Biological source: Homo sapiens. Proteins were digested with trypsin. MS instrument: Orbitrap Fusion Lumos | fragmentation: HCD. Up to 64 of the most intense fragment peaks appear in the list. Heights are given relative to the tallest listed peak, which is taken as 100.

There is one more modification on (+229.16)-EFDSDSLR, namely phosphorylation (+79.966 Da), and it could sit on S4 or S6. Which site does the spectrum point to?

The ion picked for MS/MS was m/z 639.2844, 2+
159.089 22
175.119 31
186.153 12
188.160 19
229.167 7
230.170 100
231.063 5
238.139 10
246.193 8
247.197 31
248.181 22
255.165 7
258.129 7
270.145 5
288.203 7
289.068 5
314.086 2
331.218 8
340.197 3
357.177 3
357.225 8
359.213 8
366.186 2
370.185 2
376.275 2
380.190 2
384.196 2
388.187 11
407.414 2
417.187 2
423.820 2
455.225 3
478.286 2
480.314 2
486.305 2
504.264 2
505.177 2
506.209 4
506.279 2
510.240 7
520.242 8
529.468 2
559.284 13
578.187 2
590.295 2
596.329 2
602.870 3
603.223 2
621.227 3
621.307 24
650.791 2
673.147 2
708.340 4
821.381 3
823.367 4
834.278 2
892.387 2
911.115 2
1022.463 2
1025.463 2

Checked against b4+ at 708.340 and b5+ at 823.367: S6 fits, no fit for S4. It sits on S6: (+229.16)-EFDSDS(+79.97)LR.

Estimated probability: 99%
Ion assignments: y1+ +R = 175.12 | y2+ +L = 288.20 | b1+ +(+229.16)-E = 359.21 | b2+ +F = 506.28 | b3+ +D = 621.31 | b4+ +S = 708.34 | b5+ +D = 823.37 | y3-H3PO4+ = 357.23 | y5-H3PO4+ = 559.28 | y7-H3PO4+ = 821.38 | b6-H3PO4+ = 892.39 | a1+ = 331.22 | a2+ = 478.29 | p-H3PO4++ = 590.30 | intact tag = 230.17